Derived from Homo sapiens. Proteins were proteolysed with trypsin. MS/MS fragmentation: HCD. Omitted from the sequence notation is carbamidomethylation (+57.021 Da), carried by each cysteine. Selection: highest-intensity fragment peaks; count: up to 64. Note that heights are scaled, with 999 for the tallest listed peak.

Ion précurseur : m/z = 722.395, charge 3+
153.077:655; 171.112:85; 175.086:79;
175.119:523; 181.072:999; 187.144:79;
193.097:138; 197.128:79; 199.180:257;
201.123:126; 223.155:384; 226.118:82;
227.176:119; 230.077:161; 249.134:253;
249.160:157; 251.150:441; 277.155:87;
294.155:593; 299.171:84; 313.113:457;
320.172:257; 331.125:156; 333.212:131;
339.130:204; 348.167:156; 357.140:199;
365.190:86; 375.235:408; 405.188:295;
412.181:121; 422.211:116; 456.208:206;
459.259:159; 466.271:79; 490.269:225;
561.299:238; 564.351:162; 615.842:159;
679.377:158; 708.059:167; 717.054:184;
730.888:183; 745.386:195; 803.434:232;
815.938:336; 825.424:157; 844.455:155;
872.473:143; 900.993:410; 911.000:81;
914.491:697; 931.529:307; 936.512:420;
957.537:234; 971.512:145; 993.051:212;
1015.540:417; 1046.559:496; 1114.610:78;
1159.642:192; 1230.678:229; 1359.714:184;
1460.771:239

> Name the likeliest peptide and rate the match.
[Carbamyl]-HLAGLGLTEAIDKNKADLSR
ID confidence: 99%

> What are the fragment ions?
| m/z | ion |
|---|---|
| 175.12 | y1 |
| 375.24 | y3 |
| 561.30 | y5 |
| 803.43 | y7 |
| 931.53 | y8 |
| 466.27 | y8^2 |
| 1046.56 | y9 |
| 1159.64 | y10 |
| 1230.68 | y11 |
| 615.84 | y11^2 |
| 1359.71 | y12 |
| 1460.77 | y13 |
| 730.89 | y13^2 |
| 815.94 | y15^2 |
| 872.47 | y16^2 |
| 900.99 | y17^2 |
| 936.51 | y18^2 |
| 993.05 | y19^2 |
| 181.07 | b1 |
| 294.16 | b2 |
| 365.19 | b3 |
| 422.21 | b4 |
| 153.08 | a1 |
| 171.11 | int GL |
| 201.12 | int LS |
| 299.17 | int AGLG |

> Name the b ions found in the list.
b1, b2, b3 and b4.

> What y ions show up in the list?
y1, y3, y5, y7, y8, y9, y10, y11, y12, y13, y15, y16, y17, y18 and y19.

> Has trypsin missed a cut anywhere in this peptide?
Missed cleavage count: 2; located after K13 and K15.

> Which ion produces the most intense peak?
What appears at m/z 181.072 is b1, namely the first residue (H), charge 1+.